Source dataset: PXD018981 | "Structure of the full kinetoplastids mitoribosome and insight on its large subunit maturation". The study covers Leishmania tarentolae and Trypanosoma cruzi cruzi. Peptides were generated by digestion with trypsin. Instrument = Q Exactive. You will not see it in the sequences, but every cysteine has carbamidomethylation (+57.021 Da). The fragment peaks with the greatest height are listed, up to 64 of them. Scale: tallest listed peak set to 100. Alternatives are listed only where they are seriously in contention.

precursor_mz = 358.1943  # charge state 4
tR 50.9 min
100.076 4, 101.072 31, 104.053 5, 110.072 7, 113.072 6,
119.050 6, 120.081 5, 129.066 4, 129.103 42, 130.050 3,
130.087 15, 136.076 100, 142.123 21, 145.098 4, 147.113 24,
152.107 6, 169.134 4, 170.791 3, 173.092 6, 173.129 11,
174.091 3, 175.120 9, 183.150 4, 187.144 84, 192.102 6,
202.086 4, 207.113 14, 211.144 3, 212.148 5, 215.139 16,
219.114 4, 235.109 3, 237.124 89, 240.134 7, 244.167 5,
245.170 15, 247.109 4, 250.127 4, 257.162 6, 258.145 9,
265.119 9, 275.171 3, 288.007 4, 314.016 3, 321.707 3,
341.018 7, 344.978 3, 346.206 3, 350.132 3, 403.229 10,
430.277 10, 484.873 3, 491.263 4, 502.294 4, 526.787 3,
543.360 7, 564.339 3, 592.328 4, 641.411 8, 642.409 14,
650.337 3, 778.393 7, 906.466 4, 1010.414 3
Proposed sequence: ITYADLRGHGAQK
Certainty: very high
PTMs: none | Chemical formula: C62H100N20O19 | Bonds covered: 7 of 12
Peak labels: 101.072 imm. Q, 110.072 imm. H, 129.103 y(1)-H2O, 130.087 y(1)-NH3, 136.076 imm. Y, 147.113 y(1), 187.144 a(2), 215.139 b(2), 257.162 y(2)-H2O, 258.145 y(2)-NH3, 275.171 y(2), 346.206 y(3), 350.132 internal YAD, 403.229 y(4), 491.263 y(9)++, 526.787 y(10)++